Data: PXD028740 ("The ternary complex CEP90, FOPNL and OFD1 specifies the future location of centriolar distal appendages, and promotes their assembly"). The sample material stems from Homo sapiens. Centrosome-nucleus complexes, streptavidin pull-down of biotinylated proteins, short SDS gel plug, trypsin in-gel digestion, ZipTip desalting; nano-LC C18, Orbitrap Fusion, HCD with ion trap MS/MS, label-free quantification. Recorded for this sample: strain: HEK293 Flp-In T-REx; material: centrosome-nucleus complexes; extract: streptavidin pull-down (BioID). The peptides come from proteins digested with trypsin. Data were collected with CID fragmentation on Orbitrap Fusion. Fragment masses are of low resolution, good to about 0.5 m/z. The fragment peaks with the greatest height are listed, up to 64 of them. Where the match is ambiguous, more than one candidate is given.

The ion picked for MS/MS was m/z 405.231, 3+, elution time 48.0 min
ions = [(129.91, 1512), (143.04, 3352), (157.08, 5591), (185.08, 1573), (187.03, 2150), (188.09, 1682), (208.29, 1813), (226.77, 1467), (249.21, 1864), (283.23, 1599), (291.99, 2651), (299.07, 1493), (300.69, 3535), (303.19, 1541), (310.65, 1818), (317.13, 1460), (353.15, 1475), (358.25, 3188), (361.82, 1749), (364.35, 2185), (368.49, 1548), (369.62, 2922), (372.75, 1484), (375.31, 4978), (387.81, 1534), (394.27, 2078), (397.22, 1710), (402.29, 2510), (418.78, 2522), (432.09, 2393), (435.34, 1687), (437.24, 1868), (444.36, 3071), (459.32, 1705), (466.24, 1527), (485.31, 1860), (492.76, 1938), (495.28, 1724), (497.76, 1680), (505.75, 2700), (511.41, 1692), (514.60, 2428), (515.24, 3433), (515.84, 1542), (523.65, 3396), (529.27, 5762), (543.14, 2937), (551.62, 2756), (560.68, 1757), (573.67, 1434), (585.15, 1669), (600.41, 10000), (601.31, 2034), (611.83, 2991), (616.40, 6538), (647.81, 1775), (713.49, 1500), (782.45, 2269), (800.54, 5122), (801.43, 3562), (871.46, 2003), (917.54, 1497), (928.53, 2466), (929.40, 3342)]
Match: EKSGPTSLPLGK (95%)
Modified residues: none
Calculated mass: 1212.6714 Da
From protein: Breast carcinoma-amplified sequence 1 (BCAS1, O75363)
Location: 364-375
Order not fixed by the main ion series: S7-L8, P9-K12
Peaks accounted for: 129.91 b2^2+, 300.69 b6^2+, 317.13 y3 or a3, 358.25 y7^2+, 402.29 b4, 435.34 y9^2+, 543.14 y11^2+, 600.41 b6, 601.31 b6 13C, 800.54 b8